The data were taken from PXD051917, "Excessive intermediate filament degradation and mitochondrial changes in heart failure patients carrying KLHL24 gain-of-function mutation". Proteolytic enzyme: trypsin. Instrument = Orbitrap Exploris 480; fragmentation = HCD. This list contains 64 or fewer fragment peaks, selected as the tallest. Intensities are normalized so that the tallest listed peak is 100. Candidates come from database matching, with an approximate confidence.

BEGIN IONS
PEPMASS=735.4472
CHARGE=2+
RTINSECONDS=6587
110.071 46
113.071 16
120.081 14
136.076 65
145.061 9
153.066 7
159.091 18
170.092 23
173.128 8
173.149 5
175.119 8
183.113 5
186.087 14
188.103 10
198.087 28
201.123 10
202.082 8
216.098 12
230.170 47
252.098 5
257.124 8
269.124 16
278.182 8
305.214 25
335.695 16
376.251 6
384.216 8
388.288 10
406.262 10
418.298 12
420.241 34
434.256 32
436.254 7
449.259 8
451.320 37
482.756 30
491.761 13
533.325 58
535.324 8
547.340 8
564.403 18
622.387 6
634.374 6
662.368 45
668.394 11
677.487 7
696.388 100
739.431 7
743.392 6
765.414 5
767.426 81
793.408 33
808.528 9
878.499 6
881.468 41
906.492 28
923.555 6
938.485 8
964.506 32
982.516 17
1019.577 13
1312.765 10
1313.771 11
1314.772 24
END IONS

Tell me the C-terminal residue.
Lysine, written K.

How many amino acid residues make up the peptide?
7 residues.

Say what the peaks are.
305.214 intact tag, 406.262 a1+, 434.256 b1+, 451.320 y1+, 547.340 b2+, 564.403 y2+, 634.374 a3+, 662.368 b3+, 677.487 y3+, 765.414 a4+, 793.408 b4+, 808.528 y4+, 878.499 a5+, 906.492 b5+, 923.555 y5+, 1019.577 b6+

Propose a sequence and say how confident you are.
[+304.2071]-EIDMLLK[+304.2071]
Assignment confidence: 0.98

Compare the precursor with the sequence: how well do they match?
Referenced to the computed m/z of 735.4483, the error is -1.5 ppm.